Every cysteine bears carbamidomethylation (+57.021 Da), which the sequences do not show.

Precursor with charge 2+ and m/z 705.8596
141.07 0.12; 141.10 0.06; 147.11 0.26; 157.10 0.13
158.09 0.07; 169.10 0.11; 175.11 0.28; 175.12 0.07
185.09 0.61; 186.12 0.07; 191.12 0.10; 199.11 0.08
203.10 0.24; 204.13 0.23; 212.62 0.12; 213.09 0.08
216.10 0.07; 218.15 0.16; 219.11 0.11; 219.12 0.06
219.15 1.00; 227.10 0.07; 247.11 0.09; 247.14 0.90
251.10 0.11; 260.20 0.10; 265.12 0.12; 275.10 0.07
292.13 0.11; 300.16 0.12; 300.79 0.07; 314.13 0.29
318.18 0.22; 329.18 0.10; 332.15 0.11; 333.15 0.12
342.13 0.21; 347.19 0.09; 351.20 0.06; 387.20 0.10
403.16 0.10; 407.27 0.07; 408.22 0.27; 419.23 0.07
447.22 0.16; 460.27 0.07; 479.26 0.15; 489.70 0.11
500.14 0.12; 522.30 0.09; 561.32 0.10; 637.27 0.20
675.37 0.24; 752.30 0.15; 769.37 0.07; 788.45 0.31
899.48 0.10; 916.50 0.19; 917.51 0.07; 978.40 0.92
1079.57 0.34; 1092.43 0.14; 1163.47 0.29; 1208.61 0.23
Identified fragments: 185.09 [b2-H2O], 1079.57 [y9], 788.45 [y7], 314.13 [b3-H2O], 175.11 [a2], 147.11 [y1], 675.37 [y6], 203.10 [b2], 1208.61 [y10], 916.50 [y8], 218.15 [y2], 332.15 [b3], 899.48 [y8-NH3], 561.32 [y5], 329.18 [y3-H2O], 347.19 [y3], 460.27 [y4]
Proposed sequence: TTEYQLNTLEAK, 99%
Formula: C61H99N15O23
Theoretical neutral mass: 1409.7038 Da
Share of listed intensity explained: 32%
Bond coverage: 10 of 11
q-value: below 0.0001
Protein: Keratin, type I cytoskeletal 20 (Krt20, P25030)
Residues: 386-397
Neutral mass: 1409.705 Da
Order not fixed by the main ion series: none

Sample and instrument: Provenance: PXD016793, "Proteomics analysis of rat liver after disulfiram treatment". Sample organism: Rattus norvegicus. Sample details: strain: Sprague-Dawley; material: liver; treatment: disulfiram; dose: 100 mg/kg body weight; medium: standard diet; time: 12 weeks. The digest was prepared with trypsin. MS2 spectra: HCD, acquired on Q Exactive.